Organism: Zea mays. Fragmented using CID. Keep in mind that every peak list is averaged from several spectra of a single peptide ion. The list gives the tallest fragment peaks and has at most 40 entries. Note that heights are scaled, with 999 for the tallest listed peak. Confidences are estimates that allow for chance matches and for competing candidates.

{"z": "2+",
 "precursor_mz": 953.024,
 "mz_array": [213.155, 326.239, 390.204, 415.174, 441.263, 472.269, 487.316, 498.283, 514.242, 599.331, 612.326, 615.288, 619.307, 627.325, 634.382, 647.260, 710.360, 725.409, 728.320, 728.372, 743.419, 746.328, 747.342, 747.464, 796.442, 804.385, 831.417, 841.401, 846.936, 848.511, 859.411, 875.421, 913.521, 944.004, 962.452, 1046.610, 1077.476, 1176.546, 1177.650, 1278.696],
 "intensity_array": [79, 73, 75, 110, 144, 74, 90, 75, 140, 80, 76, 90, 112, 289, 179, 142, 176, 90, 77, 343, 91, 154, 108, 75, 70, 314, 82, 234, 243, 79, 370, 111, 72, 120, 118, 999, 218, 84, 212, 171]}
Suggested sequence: LVIDGETMPTTLFQLVK
Probability: 99%
Calculated mass: 1904.0329 Da
Cleavages seen: 11 of 16
Fragment assignments: 1046.61 = y9; 859.41 = b8; 728.37 = b7; 627.33 = b6; 846.94 = y15++; 841.40 = b8-H2O; 1177.65 = y10; 634.38 = y5; 710.36 = b7-H2O; 1278.70 = y11; 441.26 = b4; 944.00 = prec-H2O++; 415.17 = int(IDGE); 487.32 = y4; 831.42 = a8; 599.33 = a6; 848.51 = y7; 213.16 = b2; 498.28 = b5; 747.46 = y6; 326.24 = b3